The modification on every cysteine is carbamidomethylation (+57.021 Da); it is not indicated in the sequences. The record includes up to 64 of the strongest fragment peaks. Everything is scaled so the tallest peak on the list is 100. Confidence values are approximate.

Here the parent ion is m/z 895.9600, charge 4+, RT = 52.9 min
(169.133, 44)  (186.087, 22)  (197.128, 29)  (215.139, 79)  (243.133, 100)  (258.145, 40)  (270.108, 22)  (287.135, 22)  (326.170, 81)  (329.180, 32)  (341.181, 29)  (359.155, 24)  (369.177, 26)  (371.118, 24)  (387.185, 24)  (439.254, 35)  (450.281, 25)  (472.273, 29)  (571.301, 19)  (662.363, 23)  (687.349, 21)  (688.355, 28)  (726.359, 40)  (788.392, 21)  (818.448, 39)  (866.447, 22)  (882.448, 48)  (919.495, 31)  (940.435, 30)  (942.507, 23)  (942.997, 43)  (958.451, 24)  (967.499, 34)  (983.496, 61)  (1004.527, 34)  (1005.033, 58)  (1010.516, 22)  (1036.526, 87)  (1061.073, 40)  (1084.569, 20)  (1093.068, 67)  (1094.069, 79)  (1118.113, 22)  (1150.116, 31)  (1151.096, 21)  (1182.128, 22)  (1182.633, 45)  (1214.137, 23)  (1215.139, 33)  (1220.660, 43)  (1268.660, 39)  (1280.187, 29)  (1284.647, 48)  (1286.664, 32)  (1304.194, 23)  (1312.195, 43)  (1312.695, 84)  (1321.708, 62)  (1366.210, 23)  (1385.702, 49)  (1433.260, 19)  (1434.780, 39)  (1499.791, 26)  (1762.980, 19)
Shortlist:
#1 IETGVANTGDPVEIIGMGAEKLTSTITGVEM(+15.99)FRK (prob. 0.90)
PTMs: oxidation on M31
Share of listed intensity explained: 65%
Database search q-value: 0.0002
Protein: Elongation factor Tu (tuf, A5FIJ9)
Protein's organism: Flavobacterium johnsoniae
Precursor neutral mass: 3579.811 Da
Order taken from the database: I1-E2, T3-D10, P11-V12, E13-I14, G16-L22, S24-I26, G28-V29, E30-M31, F32-K34
Labelled peaks:
450.281: y3
726.359: y5
882.448: y7
983.496: y8
1284.647: y11
1385.702: y12
1036.526: y19^2+
1093.068: y20^2+
1214.137: y22^2+
1312.195: y24^2+
243.133: b2
958.451: b10
662.363: y5-CH4SO
818.448: y7-CH4SO
919.495: y8-CH4SO
1220.660: y11-CH4SO
1321.708: y12-CH4SO
1004.527: y19-CH4SO^2+
1061.073: y20-CH4SO^2+
1182.128: y22-CH4SO^2+
1280.187: y24-CH4SO^2+
326.170: b3-H2O
940.435: b10-H2O
215.139: a2
258.145: int(TGV)
270.108: int(GDP)
287.135: int(ANT)
329.180: int(AEK)
369.177: int(GDPV)
387.185: int(ETGV)
439.254: int(PVEI)
472.273: int(EKLT)
1005.033: y19-CH4SO^2+ isotope
1182.633: y22-CH4SO^2+ isotope
1312.695: y24^2+ isotope

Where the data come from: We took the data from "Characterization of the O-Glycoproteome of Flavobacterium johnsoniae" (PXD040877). Derived from Flavobacterium johnsoniae UW101. Sample conditions: strain: UW101; extract: SDS-PAGE gel bands, trypsin digest. Proteolysis was carried out with trypsin. Tandem mass spectra were obtained on Orbitrap Fusion Lumos.